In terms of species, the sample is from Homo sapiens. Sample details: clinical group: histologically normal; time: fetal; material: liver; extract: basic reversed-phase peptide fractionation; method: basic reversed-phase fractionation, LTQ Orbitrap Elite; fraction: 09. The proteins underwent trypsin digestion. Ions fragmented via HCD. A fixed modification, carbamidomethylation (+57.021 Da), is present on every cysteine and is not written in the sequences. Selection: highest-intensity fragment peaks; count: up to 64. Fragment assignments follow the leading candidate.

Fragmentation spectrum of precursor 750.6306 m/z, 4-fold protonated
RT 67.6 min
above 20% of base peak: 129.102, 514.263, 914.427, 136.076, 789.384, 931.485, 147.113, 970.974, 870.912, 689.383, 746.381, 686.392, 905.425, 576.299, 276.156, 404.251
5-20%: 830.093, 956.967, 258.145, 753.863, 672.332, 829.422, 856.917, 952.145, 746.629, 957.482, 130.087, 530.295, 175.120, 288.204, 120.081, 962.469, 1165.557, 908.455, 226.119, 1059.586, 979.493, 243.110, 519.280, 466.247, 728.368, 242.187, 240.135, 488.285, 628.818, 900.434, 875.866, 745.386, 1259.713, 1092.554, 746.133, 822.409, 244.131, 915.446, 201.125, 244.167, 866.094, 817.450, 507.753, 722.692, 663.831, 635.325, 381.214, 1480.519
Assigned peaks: y1 at 147.113 | y2 at 276.156 | y3 at 404.251 | y4 at 519.280 | y5 at 576.299 | y6 at 689.383 | y7 at 817.450 | y8 at 931.485 | y8++ at 466.247 | y9 at 1059.586 | y9++ at 530.295 | y21+++ at 829.422 | b4 at 514.263 | b8++ at 507.753 | b10++ at 628.818 | b11++ at 672.332 | b12++ at 753.863 | b13++ at 789.384 | b14++ at 870.912 | b15++ at 914.427 | b16++ at 970.974 | b18+++ at 728.368 | b22+++ at 866.094 | y1-H2O at 129.102 | y1-NH3 at 130.087 | y2-H2O at 258.145 | b15-H2O++ at 905.425 | b16-NH3++ at 962.469 | precursor-H2O++++ at 746.133 | precursor-NH3++++ at 746.381 | internal SL at 201.125 | internal LK at 242.187 | internal NQ at 243.110 | internal DK at 244.131 | immonium Y at 136.076 | precursor-NH3++++ iso1 at 746.629
Interpretation: ERIDTRNELESYAYSLKNQIGDKEK
Estimated confidence: very strong, 99%
Chemical formula: C128H207N37O46 | Precursor mass error: -2.1 ppm | Explained intensity: 73% | Bond coverage: 17 of 24 | Protein: Endoplasmic reticulum chaperone BiP (HSPA5, P11021) | Residues: 557-581 | Species: Homo sapiens